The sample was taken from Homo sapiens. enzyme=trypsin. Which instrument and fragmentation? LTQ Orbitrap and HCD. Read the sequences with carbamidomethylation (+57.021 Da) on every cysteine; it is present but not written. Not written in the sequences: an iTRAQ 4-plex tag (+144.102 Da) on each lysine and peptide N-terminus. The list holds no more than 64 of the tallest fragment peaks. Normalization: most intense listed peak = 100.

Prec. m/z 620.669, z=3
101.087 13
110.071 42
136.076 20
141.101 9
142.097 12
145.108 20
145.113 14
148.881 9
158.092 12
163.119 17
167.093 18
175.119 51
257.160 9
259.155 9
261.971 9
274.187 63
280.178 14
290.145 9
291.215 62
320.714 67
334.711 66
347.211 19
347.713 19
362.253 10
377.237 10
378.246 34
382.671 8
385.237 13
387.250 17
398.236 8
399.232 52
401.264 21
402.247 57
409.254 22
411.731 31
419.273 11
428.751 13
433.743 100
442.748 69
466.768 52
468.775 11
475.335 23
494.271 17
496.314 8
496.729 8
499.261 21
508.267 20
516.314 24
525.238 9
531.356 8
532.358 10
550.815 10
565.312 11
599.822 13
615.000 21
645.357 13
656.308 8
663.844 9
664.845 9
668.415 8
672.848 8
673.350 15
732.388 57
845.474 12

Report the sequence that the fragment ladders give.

Neutral mass 1858.985 Da (precursor m/z 620.669, 3+).

y series from the C-terminal end, starting value H2O + H+ (19.018):
y1 175.119: +156.101 = R
y2 274.187: +99.068 = V
y4 516.314: +242.127 = tentatively E + L/I, order unknown
y5 645.357: +129.043 = E
y6 732.388: +87.031 = S
y7 845.474: +113.086 = L/I
From the last y ion to the whole peptide (MH+): 1014.52 = residues left unassigned

b series (read from the N-terminus; start 1.007, a proton):
b1 259.155: +258.148 = N with the terminal +144.10
b2 531.356: +272.201 = K(+144.10)
b3 668.415: +137.059 = H

From b 668.415, y 845.474 and the neutral mass: 347.11 = residues left unassigned

Putting the steps together: NKH{347.11}LSE{242.127}VR. This is not a full sequence. L stands for leucine or isoleucine, which have the same mass.

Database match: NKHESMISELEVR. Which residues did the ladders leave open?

The gap of 347.11 is ESM, calculated 347.115.
The gap of 242.127 is LE, calculated 242.127.
Its calculated mass is 1858.981 Da, and the precursor gives 1858.985.

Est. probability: 99%
Peak identities: 175.119 [y1], 274.187 [y2], 516.314 [y4], 645.357 [y5], 732.388 [y6], 845.474 [y7], 259.155 [b1], 531.356 [b2], 668.415 [b3], 334.711 [b3²⁺], 399.232 [b4²⁺], 442.748 [b5²⁺], 508.267 [b6²⁺], 672.848 [b9²⁺], 158.092 [y1-NH3], 257.160 [y2-NH3], 433.743 [b5-H2O²⁺], 499.261 [b6-H2O²⁺], 663.844 [b9-H2O²⁺], 615.000 [precursor-NH3³⁺], 110.071 [H immonium]